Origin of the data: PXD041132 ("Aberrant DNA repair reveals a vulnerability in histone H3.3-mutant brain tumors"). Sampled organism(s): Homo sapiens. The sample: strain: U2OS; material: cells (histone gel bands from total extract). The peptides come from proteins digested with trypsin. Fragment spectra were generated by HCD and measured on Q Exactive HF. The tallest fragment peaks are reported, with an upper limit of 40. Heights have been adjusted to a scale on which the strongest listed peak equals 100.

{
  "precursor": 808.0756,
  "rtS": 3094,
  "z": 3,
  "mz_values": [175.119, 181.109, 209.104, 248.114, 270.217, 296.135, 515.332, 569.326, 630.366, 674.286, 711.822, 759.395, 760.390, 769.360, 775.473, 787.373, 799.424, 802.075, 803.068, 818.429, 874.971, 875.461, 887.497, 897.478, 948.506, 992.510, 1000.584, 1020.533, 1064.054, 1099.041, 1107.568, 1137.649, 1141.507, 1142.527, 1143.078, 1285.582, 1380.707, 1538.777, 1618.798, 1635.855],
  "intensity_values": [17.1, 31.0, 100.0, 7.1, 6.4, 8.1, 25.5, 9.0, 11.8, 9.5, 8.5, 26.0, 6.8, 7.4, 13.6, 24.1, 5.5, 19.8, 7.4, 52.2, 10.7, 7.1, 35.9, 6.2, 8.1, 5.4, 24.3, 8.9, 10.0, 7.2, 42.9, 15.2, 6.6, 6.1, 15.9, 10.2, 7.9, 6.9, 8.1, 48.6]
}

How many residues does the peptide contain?
22 residues.

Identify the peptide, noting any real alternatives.
HASSGSFLPSANEHLKEDLNLR [very strong, 99%]

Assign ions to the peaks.
y1 at 175.119, y4 at 515.332, y5 at 630.366, y6 at 759.395, y7 at 887.497, y8 at 1000.584, y9 at 1137.649, y9^2 at 569.326, y11 at 1380.707, y13 at 1538.777, y14 at 1635.855, y14^2 at 818.429, y15^2 at 874.971, y16^2 at 948.506, y18^2 at 1020.533, y19^2 at 1064.054, y20^2 at 1107.568, y21^2 at 1143.078, b2 at 209.104, b3 at 296.135, b7 at 674.286, b8 at 787.373, b13 at 1285.582, b14^2 at 711.822, y14-NH3 at 1618.798, y20-NH3^2 at 1099.041, b8-H2O at 769.360, a2 at 181.109, parent-H2O^3 at 802.075

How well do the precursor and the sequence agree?
From the calculated m/z, 808.0752, an error of +0.5 ppm follows.